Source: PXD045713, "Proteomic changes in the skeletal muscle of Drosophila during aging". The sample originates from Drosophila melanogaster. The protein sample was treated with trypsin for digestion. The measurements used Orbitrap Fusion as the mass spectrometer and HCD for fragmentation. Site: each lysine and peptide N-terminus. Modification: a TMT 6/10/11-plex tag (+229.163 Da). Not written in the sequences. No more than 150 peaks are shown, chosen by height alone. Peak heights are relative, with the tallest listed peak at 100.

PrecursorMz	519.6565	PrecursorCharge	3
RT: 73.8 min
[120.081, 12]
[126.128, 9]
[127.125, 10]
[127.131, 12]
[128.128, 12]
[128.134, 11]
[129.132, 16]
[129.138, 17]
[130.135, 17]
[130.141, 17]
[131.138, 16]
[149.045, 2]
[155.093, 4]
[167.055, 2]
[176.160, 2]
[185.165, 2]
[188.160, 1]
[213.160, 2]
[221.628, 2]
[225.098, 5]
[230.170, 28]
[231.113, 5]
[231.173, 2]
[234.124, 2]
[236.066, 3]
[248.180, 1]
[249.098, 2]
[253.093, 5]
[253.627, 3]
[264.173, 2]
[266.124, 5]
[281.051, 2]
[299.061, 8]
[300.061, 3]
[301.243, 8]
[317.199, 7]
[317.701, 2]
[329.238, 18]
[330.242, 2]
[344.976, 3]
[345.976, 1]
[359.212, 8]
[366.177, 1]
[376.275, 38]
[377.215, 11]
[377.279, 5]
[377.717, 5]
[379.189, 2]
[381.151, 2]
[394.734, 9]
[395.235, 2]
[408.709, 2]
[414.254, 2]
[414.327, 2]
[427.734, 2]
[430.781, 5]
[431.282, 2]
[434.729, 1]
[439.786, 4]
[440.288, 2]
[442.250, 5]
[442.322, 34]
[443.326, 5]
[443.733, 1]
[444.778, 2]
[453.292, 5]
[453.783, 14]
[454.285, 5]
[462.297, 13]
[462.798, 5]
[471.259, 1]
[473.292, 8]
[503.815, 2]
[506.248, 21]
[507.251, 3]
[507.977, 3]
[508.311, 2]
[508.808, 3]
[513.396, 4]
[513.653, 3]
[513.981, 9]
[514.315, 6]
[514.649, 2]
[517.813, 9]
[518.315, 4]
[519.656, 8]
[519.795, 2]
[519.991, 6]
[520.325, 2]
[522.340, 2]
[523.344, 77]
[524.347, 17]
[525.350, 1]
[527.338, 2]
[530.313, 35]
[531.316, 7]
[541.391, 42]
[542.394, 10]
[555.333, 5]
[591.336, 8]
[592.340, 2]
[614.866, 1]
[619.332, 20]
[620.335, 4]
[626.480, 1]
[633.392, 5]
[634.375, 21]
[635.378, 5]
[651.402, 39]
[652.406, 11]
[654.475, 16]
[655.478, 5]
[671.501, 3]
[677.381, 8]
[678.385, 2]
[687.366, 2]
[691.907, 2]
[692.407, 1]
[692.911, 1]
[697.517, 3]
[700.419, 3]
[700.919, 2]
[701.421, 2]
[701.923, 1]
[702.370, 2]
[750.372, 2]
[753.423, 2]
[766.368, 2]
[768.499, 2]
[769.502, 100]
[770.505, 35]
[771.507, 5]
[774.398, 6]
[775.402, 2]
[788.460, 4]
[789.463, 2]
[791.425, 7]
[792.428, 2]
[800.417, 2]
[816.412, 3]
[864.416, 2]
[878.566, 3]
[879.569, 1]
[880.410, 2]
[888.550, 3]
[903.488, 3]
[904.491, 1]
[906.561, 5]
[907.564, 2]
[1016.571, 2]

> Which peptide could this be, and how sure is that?
VLVLDHQFK (confidence 99%)

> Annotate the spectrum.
{"376.275": "y1+", "523.344": "y2+", "651.402": "y3+", "788.460": "y4+", "394.734": "y4++", "903.488": "y5+", "1016.571": "y6+", "614.866": "y8++", "329.238": "b1+", "442.322": "b2+", "541.391": "b3+", "654.475": "b4+", "769.502": "b5+", "906.561": "b6+", "453.783": "b6++", "517.813": "b7++", "633.392": "y3-H2O+", "634.375": "y3-NH3+", "443.733": "y5-NH3++", "888.550": "b6-H2O+", "444.778": "b6-H2O++", "508.808": "b7-H2O++", "301.243": "a1+", "414.327": "a2+", "513.396": "a3+", "626.480": "a4+", "878.566": "a6+", "513.653": "prec-H2O+++", "513.981": "prec-NH3+++", "519.656": "prec+++", "185.165": "int(LV-CO)", "213.160": "int(LV)", "225.098": "int(DH-CO)", "253.093": "int(DH)", "266.124": "int(HQ)", "366.177": "int(LDH)", "381.151": "int(DHQ)", "120.081": "Imm-F", "230.170": "whole tag", "126.128": "reporter ion", "127.125": "reporter ion", "127.131": "reporter ion", "128.128": "reporter ion", "128.134": "reporter ion", "129.132": "reporter ion", "129.138": "reporter ion", "130.135": "reporter ion", "130.141": "reporter ion", "131.138": "reporter ion", "231.173": "whole tag M+1", "330.242": "b1+ M+1", "377.279": "y1+ M+1", "395.235": "y4++ M+1", "443.326": "b2+ M+1", "454.285": "b6++ M+1", "514.315": "prec-NH3+++ M+1", "514.649": "prec-NH3+++ M+2", "518.315": "b7++ M+1", "519.991": "prec+++ M+1", "520.325": "prec+++ M+2", "524.347": "y2+ M+1", "525.350": "y2+ M+2", "542.394": "b3+ M+1", "635.378": "y3-NH3+ M+1", "652.406": "y3+ M+1", "655.478": "b4+ M+1", "770.505": "b5+ M+1", "771.507": "b5+ M+2", "789.463": "y4+ M+1", "879.569": "a6+ M+1", "904.491": "y5+ M+1", "907.564": "b6+ M+1"}

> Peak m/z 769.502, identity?
mz=769.502; ion=b5+; description=the first 5 residues (VLVLD), charge 1+

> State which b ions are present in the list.
b1, b2, b3, b4, b5, b6 and b7.